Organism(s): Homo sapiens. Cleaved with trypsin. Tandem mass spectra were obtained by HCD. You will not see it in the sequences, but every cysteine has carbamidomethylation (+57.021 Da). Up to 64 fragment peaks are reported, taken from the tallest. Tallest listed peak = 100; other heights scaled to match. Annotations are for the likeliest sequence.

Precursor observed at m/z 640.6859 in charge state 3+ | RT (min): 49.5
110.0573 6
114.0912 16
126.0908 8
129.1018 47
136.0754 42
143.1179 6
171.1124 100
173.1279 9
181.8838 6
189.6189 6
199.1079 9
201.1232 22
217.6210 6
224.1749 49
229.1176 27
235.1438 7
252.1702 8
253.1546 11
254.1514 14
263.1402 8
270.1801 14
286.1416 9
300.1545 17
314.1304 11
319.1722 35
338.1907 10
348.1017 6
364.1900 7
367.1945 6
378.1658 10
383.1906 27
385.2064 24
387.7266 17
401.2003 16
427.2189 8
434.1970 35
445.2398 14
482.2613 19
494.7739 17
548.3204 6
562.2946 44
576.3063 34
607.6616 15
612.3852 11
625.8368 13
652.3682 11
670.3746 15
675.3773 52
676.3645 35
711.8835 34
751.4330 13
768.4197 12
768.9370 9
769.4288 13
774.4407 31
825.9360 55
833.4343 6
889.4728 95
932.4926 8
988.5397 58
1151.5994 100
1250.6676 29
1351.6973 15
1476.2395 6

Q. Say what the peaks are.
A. y3 at 319.1722, y4 at 434.1970, y5 at 562.2946, y6 at 675.3773, y6^2 at 338.1907, y7 at 774.4407, y7^2 at 387.7266, y8 at 889.4728, y8^2 at 445.2398, y9 at 988.5397, y9^2 at 494.7739, y10 at 1151.5994, y10^2 at 576.3063, y11 at 1250.6676, y11^2 at 625.8368, y12^2 at 676.3645, y13^2 at 711.8835, y14^2 at 768.4197, y15^2 at 825.9360, b2 at 270.1801, b3 at 385.2064, b6 at 670.3746, b8 at 932.4926, b2-H2O at 252.1702, b2-NH3 at 253.1546, b3-H2O at 367.1945, b6-H2O at 652.3682, b7-H2O at 751.4330, a1 at 114.0912, int. TV-CO at 173.1279, int. TV at 201.1232, int. DL at 229.1176, int. VY-CO at 235.1438, int. VY at 263.1402, int. DLA at 300.1545, int. YVD at 378.1658, int. DLAT at 401.2003, imm. Y at 136.0754

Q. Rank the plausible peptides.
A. [+42.0106]-VKDLATVYVDVLKDSGR (very strong, 99%)

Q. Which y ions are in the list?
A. y3, y4, y5, y6, y7, y8, y9, y10, y11, y12, y13, y14 and y15.